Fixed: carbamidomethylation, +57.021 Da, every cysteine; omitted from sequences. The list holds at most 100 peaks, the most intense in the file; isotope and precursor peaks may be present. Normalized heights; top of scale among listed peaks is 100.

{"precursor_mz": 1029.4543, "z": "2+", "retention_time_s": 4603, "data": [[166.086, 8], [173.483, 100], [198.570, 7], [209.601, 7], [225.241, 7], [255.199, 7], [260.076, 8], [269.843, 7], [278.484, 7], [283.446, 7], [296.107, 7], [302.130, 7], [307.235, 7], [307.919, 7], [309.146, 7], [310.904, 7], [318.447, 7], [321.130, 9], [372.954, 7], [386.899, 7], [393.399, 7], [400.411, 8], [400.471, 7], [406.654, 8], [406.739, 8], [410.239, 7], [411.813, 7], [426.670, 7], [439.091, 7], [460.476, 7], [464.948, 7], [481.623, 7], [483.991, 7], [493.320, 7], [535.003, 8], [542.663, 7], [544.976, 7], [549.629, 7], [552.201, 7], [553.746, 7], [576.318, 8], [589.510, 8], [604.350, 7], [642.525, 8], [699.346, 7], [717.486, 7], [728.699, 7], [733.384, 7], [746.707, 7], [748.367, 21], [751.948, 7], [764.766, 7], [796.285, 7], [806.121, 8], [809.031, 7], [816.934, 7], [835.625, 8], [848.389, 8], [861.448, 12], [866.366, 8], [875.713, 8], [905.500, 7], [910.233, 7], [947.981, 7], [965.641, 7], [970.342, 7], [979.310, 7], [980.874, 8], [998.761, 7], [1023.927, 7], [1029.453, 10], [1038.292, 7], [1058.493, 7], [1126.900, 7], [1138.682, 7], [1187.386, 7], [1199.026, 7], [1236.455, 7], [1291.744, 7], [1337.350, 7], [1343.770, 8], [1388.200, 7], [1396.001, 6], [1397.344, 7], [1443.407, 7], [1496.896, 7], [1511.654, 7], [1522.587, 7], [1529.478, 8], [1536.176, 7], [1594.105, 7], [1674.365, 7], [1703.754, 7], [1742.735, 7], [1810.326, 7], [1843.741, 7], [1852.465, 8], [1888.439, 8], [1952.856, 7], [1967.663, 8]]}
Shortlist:
  VM[Oxidation]DCDVNM[Oxidation]SIIGDGCVIK [60%]
  none of these [40%]
Precursor neutral mass: 2056.894 Da
Fragment ions:
* 576.318 = y5
* 748.367 = y7
* 861.448 = y8
* 1522.587 = b14-NH3
* 1029.453 = p++

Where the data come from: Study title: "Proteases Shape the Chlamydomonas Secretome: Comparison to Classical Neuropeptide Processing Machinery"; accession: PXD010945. Sample organism: Chlamydomonas reinhardtii. Sample conditions: material: soluble secretome of mating gametes; extract: SDS-PAGE gel slice, tryptic digest. The sample was digested using trypsin. For these measurements the instrument was Orbitrap Fusion and fragmentation was done by HCD.